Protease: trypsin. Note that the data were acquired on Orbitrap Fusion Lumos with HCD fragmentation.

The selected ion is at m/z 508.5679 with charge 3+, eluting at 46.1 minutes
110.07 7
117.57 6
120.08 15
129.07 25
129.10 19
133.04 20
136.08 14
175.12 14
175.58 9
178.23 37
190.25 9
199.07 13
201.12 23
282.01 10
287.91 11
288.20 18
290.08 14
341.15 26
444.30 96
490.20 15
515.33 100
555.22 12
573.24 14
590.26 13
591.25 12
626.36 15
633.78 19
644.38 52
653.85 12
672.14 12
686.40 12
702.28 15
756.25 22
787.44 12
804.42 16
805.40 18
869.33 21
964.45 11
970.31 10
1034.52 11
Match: EQTMTEC[Carbamidomethyl]EAGVLR
Posterior probability: 0.99
Molecular formula: C60H102N18O24S2; Error: +4.1 ppm; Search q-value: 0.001; Neutral mass: 1522.682 Da; Order taken from the database: E1-M4, G10-V11
Ions assigned:
AG internal	129.07
C(cam) immonium	133.04
y1	175.12
y2	288.20
EC[Carbamidomethyl] internal	290.08
b3-H2O	341.15
y4	444.30
b4	490.20
y5	515.33
b5-H2O	573.24
b5	591.25
y6-H2O	626.36
y6	644.38
b6-H2O	702.28
y7	804.42